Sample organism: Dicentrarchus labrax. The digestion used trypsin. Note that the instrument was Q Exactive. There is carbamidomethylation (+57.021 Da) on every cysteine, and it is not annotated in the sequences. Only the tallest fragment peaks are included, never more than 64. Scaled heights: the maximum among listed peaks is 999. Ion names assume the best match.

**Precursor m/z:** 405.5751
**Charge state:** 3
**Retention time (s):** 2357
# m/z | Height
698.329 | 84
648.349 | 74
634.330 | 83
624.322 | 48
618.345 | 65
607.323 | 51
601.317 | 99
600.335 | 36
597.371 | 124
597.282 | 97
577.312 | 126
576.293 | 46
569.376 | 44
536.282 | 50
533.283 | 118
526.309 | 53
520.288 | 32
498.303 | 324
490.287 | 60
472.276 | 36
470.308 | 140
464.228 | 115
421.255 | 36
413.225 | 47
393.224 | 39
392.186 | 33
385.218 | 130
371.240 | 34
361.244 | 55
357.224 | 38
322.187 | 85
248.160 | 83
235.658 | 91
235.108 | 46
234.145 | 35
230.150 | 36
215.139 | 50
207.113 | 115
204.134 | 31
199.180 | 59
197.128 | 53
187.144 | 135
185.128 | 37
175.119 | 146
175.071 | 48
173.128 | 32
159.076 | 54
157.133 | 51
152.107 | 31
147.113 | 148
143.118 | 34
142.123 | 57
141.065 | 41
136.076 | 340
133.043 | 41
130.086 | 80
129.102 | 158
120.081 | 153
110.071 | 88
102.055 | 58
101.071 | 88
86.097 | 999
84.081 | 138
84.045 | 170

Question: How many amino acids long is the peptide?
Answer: Length: 10 residues.

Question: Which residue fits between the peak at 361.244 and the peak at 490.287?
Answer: The separation is 129.043, consistent with glutamate (E) at residue mass 129.043.

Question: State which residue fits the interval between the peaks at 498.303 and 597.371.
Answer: The distance between the peaks is 99.068, which fits the residue mass of valine (V), 99.068.

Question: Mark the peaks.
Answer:
ion	m/z
imm E-18	84.045
imm K-17	84.081
imm L/I	86.097
imm Q	101.071
imm E	102.055
b2-17^2	120.081
y1-18	129.102
y1-17	130.086
y1	147.113
int LT-28	187.144
int LT-18	197.128
int LT	215.139
y2-18	230.150
y2	248.160
a3	357.224
y3	361.244
b3	385.218
a4	470.308
y4-18	472.276
y4	490.287
b4	498.303
a5	569.376
b5	597.371
y5-18	600.335
y5-17	601.317
y5	618.345

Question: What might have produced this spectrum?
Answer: VREIVQELTK
Posterior probability: 0.99

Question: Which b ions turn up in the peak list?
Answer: b3, b4 and b5.

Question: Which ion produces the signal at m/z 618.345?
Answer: m/z: 618.345 | Ion: y5 | Description: the last 5 residues (QELTK), charge 1+

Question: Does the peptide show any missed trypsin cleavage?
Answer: 1 missed: after R2.